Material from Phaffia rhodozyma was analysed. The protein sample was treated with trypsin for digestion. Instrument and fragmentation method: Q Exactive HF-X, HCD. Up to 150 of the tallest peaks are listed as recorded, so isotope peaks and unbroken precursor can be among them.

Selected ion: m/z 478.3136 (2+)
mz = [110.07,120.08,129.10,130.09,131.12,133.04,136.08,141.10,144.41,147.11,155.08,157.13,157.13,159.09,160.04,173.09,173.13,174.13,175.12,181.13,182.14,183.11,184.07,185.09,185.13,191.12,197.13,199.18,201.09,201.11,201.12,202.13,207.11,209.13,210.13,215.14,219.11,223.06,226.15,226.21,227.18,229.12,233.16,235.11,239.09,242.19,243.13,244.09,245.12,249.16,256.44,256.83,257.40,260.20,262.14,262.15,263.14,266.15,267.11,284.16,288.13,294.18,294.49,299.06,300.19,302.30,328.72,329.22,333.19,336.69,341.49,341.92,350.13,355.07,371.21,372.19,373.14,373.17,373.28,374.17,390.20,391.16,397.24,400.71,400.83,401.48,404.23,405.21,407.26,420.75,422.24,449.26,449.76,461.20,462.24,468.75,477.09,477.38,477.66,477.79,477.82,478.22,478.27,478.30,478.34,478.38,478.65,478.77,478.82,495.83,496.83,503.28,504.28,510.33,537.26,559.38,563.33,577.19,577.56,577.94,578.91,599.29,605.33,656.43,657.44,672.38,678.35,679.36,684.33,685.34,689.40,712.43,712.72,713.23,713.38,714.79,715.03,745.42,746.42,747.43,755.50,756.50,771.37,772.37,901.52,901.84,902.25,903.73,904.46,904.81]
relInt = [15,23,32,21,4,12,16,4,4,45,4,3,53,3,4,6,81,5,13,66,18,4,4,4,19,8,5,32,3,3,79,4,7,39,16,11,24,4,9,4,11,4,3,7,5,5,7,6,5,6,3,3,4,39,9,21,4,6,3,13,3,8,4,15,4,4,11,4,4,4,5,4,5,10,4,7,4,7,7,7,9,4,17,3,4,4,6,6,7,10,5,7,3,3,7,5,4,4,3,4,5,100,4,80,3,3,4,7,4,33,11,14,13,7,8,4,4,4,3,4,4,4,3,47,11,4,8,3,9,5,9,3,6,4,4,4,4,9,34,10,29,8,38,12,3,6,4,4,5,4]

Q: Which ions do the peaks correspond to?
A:
m/z 129.10: y1-H2O
m/z 130.09: y1-NH3
m/z 147.11: y1
m/z 173.13: a2
m/z 174.13: a2 isotope
m/z 183.11: b2-H2O
m/z 201.12: b2
m/z 202.13: b2 isotope
m/z 242.19: y2-H2O
m/z 260.20: y2
m/z 266.15: int VPS-H2O
m/z 284.16: int VPS
m/z 300.19: b3
m/z 328.72: y6++
m/z 329.22: y6++ isotope
m/z 373.28: y3
m/z 397.24: b4
m/z 510.33: int PSVLL
m/z 559.38: y5
m/z 656.43: y6
m/z 657.44: y6 isotope
m/z 755.50: y7
m/z 756.50: y7 isotope

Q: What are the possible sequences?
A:
1. TVVPSVLLK - confident
Apparently also in the isolation window: ALSFDQFK (2+), giving b2 185.13, y2 294.18, y3 422.24, y4 537.26, y5 684.33, y6 771.37